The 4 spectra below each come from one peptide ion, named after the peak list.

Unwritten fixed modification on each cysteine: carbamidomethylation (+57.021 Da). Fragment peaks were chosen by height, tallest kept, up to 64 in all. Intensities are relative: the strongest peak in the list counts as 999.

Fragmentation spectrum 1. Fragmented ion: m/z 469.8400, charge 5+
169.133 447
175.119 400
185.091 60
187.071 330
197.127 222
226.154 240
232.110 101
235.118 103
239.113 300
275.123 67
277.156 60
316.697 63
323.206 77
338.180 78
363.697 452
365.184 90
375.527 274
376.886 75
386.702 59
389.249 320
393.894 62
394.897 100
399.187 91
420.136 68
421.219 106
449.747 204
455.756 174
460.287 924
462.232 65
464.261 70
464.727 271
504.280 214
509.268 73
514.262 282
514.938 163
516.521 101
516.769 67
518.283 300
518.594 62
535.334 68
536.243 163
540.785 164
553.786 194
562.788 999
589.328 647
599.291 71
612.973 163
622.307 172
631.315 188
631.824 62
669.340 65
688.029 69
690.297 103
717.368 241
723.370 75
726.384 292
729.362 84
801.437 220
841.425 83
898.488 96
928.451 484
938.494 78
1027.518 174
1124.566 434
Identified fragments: 175.119 y1 +R; 389.249 y3 +TL; 460.287 y4 +A; 589.328 y5 +E; 726.384 y6 +H; 363.697 y6^2+; 841.425 y7 +D; 928.451 y8 +S; 464.727 y8^2+; 1027.518 y9 +V; 514.262 y9^2+; 1124.566 y10 +P; 562.788 y10^2+; 375.527 y10^3+; 631.315 y11^2+ +H; 612.973 y16^3+; 688.029 y18^3+ +PK; 187.071 b2 +AD; 509.268 b5 +PPK; 553.786 y10-H2O^2+; 622.307 y11-H2O^2+; 729.362 b7-H2O; 365.184 b7-H2O^2+; 169.133 PV-CO internal; 197.127 PV internal; 226.154 PK internal; 235.118 HP internal; 239.113 TH internal; 275.123 HH internal; 323.206 PPK internal; 338.180 THV internal; 399.187 PVSD internal; 421.219 HPVS internal; 464.261 PKTH internal; 536.243 PVSDH internal
What it could be:
#1 ADPPKTHVTHHPVSDHEATLR, 99%
Elemental formula: C101H157N33O32
Bond coverage: 13 of 20
Precursor neutral mass: 2344.164 Da

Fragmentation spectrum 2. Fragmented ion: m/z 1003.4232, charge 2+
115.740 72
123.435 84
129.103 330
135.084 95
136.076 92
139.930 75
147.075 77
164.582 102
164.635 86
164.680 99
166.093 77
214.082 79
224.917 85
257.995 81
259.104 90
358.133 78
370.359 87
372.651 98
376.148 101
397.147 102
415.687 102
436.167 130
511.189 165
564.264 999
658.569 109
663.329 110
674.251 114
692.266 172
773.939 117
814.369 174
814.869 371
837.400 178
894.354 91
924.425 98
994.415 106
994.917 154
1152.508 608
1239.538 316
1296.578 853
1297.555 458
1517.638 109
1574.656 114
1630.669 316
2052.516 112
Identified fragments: 436.167 y5; 564.264 y6 +K; 663.329 y7 +V; 837.400 y9 +SS; 924.425 y10 +S; 1152.508 y14; 1239.538 y15 +S; 1296.578 y16 +G; 1630.669 y20; 376.148 b5; 894.354 y22-NH3^2+; 358.133 b5-H2O; 692.266 b9-H2O; 994.415 precursor-H2O^2+; 994.917 precursor-NH3^2+; 259.104 SGGG internal; 136.076 Y immonium
What it could be:
#1 GGSSSGGGYGSGGGGSSSVKGSSGE, 90%
Elemental formula: C76H120N26O38
Bond coverage: 9 of 24
Precursor neutral mass: 2004.832 Da

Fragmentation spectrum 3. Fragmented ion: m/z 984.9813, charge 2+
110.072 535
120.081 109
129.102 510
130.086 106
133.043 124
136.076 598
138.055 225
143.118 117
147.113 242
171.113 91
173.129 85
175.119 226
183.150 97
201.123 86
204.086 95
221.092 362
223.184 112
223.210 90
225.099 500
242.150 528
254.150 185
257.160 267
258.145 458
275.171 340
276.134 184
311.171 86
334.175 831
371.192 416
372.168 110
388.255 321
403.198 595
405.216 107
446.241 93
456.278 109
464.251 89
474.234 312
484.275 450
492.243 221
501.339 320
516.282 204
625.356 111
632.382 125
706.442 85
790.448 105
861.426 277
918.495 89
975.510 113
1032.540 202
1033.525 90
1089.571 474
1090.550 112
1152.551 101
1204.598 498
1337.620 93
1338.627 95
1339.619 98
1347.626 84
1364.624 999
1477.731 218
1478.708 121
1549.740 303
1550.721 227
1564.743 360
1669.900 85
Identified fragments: 147.113 y1 +K; 275.171 y2 +Q; 388.255 y3 +I; 501.339 y4 +L; 632.382 y5 +M; 790.448 y7 +SA; 1032.540 y11; 1089.571 y12 +G; 1204.598 y13 +N[Deamidated]; 1364.624 y14 +C; 1564.743 y16 +SI; 221.092 b2 +YG; 334.175 b3 +L; 405.216 b4 +A; 492.243 b5 +S; 129.102 y1-H2O; 130.086 y1-NH3; 257.160 y2-H2O; 258.145 y2-NH3; 474.234 b5-H2O; 464.251 a5; 143.118 GL-CO internal; 171.113 GL internal; 173.129 SI-CO internal; 201.123 SI internal; 242.150 IQ internal; 403.198 SAML internal; 133.043 C(cam) immonium; 136.076 Y immonium
What it could be:
#1 YGLASICN[Deamidated]GGGGASAMLIQK, 99%
Elemental formula: C83H137N23O28S2
Bond coverage: 14 of 19
Precursor neutral mass: 1967.948 Da

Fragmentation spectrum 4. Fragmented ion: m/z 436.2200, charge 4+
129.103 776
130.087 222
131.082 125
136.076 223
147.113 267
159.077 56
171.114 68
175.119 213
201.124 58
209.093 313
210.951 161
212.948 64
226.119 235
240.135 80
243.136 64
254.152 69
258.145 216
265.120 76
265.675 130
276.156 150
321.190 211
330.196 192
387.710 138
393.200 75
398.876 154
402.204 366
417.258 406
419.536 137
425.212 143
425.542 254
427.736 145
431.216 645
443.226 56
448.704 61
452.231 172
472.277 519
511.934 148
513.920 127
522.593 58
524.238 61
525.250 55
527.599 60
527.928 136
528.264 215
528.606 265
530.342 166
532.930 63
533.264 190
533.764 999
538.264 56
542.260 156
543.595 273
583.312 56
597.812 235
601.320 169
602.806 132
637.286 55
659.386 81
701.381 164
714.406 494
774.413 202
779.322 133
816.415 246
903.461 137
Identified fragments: 175.119 y1 +R; 417.258 y3 +NK; 530.342 y4 +I; 265.675 y4^2+; 659.386 y5 +E; 330.196 y5^2+; 774.413 y6 +D; 387.710 y6^2+; 903.461 y7 +E; 452.231 y7^2+; 533.764 y8^2+ +Y; 597.812 y9^2+ +K; 398.876 y9^3+; 226.119 b5^3+; 321.190 y5-H2O^2+; 443.226 y7-H2O^2+; 525.250 y8-NH3^2+; 209.093 b3-NH3^2+; 136.076 Y immonium
What it could be:
#1 [Carbamyl]-DFKNKYEDEINKR, 99%
Elemental formula: C75H116N22O26
Bond coverage: 8 of 12
Precursor neutral mass: 1740.851 Da

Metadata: Material from Homo sapiens was analysed. The fragmentation method was HCD.